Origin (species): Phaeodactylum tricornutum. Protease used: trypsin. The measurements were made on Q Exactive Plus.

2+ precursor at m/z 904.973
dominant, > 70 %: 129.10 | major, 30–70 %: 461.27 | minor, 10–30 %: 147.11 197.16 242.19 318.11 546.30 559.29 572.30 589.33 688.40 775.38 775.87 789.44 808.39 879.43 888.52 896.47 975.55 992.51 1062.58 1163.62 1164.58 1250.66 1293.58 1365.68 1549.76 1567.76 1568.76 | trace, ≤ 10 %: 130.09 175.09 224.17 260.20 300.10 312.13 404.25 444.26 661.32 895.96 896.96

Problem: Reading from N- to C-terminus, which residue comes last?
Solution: Lysine, symbol K.

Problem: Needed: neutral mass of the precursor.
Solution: 1807.931 Da, which is the difference m/z − 1.00728 multiplied by 2.

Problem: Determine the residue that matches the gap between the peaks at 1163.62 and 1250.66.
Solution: Here the gap is 87.04, a match for serine (S) with its residue mass of 87.03.

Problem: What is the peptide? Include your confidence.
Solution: KIW[Oxidation]DSTSSVTVQGGSLK
ID confidence: strong, 90%
Competing matches: -

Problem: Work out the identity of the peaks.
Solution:
m/z 129.10: y1-H2O
m/z 130.09: y1-NH3
m/z 147.11: y1
m/z 224.17: b2-H2O
m/z 242.19: b2
m/z 260.20: y2
m/z 318.11: int(W[Oxidation]D)
m/z 404.25: y4
m/z 444.26: b3
m/z 461.27: y5
m/z 559.29: b4
m/z 572.30: y6-NH3
m/z 589.33: y6
m/z 688.40: y7
m/z 775.38: b15++
m/z 775.87: y15-NH3++
m/z 789.44: y8
m/z 888.52: y9
m/z 895.96: parent-H2O++
m/z 975.55: y10
m/z 1062.58: y11
m/z 1163.62: y12
m/z 1250.66: y13
m/z 1365.68: y14
m/z 1549.76: b15
m/z 1567.76: y15
m/z 1568.76: y15 M+1

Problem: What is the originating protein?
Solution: Uncharacterized protein (PTTT1_LOCUS37588, A0A8J9X4X0), residues 31 to 47.